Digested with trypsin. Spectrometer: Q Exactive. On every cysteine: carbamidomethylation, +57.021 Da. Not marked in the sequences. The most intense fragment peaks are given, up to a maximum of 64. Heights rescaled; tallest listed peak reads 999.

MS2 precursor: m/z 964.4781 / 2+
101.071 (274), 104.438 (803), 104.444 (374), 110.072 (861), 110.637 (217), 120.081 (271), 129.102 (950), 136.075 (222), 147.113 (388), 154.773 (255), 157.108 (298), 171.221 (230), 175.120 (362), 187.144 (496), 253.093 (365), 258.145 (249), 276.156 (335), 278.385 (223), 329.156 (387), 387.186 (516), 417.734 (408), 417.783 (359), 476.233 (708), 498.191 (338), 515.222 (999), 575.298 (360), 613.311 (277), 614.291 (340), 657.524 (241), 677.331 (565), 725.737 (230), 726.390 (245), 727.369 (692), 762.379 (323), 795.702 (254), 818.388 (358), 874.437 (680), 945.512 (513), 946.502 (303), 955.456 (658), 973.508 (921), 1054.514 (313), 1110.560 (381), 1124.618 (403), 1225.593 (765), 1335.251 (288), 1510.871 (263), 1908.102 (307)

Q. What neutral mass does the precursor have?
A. In daltons, 1926.942, from (m/z − 1.00728) × 2.

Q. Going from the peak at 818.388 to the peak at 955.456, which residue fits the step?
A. Gap: 137.068 | Match: histidine (H) | Residue mass: 137.059

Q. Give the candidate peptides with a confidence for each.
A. RGDADVLFVHDQVAEEK
Match probability: 99%

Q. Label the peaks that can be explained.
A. 101.07 imm. Q; 110.07 imm. H; 120.08 imm. F; 129.10 y1-18; 147.11 y1; 253.09 int HD; 258.15 y2-18; 276.16 y2; 329.16 b3; 387.19 y3-18; 476.23 y4; 498.19 b5-17; 515.22 b5; 575.30 y5; 613.31 b11^2+; 614.29 b6; 677.33 b12^2+; 727.37 b7; 762.38 b14^2+; 818.39 y7; 874.44 b8; 945.51 a9; 955.46 y8; 973.51 b9; 1054.51 y9; 1110.56 b10; 1225.59 b11

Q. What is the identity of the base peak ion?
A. The identity of the m/z 515.222 peak is b5: the first 5 residues (RGDAD), charge 1+.

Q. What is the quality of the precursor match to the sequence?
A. Calculated m/z: 964.4791; error: -1.0 ppm.

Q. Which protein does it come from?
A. Tungstate ABC transporter, tungstate-binding protein (tupA, A0ABR4RC06), residues 76 to 92.